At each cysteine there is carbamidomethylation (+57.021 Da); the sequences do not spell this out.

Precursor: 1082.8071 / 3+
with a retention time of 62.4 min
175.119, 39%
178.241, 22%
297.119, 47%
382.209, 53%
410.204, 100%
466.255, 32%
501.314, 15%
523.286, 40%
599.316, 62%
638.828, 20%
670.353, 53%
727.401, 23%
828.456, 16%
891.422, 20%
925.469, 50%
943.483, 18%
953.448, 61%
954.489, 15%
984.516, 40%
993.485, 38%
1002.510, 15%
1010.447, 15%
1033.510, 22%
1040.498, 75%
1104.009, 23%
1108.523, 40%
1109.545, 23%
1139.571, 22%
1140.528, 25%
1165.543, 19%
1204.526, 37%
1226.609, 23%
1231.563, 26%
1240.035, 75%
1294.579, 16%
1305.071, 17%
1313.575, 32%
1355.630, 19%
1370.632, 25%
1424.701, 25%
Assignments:
  175.12 y(1) +R
  466.26 y(4) +PGH
  297.12 b(3) +[-17.0265]-QNA
  410.20 b(4) +L
  523.29 b(5) +L
  670.35 b(6) +F
  638.83 y(11)-H3PO4^2+
  953.45 y(18)-H3PO4^2+
  1204.53 y(22)-H3PO4^2+
  1240.04 y(23)-H3PO4^2+
  1313.58 y(24)-H3PO4^2+
  382.21 a(4)
Peptide call: [-17.0265]-QNALLFAEEEDGEAGAEDKRS[+79.9663]QEEAPGHR
Probability correct: 0.90
PTMs: cyclisation to pyroglutamate on the N-terminus and phosphorylation on S21
Molecular formula: C131H201N40O55P
Calculated mass: 3245.3899 Da
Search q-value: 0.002
From protein: Neurosecretory protein VGF (Vgf, Q0VGU4)
Location: 403-431
Order not shown by the fragments: Q1-A3, A7-A25, P26-H28

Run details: Sample: Mus musculus. The sample: strain: C57; material: sensorimotor cortex homogenate; treatment: alpha-synuclein preformed fibrils; time: 3 months post-injection; extract: phosphopeptide enrichment (PolyMAC). Proteolytic enzyme: trypsin. Peptides were fragmented with HCD and the spectra were recorded on Orbitrap Fusion Lumos.